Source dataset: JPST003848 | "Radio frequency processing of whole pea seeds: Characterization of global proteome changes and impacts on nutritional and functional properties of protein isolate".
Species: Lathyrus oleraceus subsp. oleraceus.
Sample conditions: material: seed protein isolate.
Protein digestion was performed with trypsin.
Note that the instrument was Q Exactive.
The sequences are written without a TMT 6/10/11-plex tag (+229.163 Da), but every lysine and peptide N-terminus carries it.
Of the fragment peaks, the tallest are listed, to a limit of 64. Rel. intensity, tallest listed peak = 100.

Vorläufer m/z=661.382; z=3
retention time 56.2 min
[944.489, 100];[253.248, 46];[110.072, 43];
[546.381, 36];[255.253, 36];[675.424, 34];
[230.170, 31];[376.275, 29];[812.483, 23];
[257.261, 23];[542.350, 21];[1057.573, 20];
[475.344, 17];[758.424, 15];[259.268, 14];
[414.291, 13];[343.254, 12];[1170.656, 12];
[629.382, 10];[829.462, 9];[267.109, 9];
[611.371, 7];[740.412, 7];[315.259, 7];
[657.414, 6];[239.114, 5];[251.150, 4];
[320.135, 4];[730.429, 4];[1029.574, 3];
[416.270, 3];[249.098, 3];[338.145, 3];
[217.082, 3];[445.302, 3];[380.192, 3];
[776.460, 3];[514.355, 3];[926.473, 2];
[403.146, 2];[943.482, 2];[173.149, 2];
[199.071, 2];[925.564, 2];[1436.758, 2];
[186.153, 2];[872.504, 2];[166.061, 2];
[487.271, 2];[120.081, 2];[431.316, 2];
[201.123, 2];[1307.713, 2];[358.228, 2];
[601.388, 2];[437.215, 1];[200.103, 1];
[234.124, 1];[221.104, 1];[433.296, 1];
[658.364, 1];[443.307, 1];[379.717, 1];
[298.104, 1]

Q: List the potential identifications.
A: LAQSEADILHEAVK, 99%

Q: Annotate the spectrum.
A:
| m/z | ion |
|---|---|
| 944.489 | b7 |
| 110.072 | immonium H |
| 546.381 | y3 |
| 675.424 | y4 |
| 230.170 | intact tag |
| 376.275 | y1 |
| 812.483 | y5 |
| 542.350 | b3 |
| 1057.573 | b8 |
| 475.344 | y2 |
| 758.424 | b5 |
| 414.291 | b2 |
| 343.254 | b1 |
| 1170.656 | b9 |
| 629.382 | b4 |
| 829.462 | b6 |
| 267.109 | HE internal |
| 611.371 | b4-H2O |
| 740.412 | b5-H2O |
| 315.259 | a1 |
| 657.414 | y4-H2O |
| 239.114 | HE-CO internal |
| 251.150 | LH internal |
| 320.135 | HEA-H2O internal |
| 730.429 | a5 |
| 1029.574 | a8 |
| 249.098 | HE-H2O internal |
| 338.145 | HEA internal |
| 217.082 | SE internal |
| 380.192 | LHE internal |
| 514.355 | a3 |
| 926.473 | b7-H2O |
| 403.146 | SEAD internal |
| 199.071 | SE-H2O internal |
| 925.564 | y6 |
| 1436.758 | b11 |
| 1307.713 | b10 |
| 601.388 | a4 |
| 437.215 | HEAV internal |
| 200.103 | AQ internal |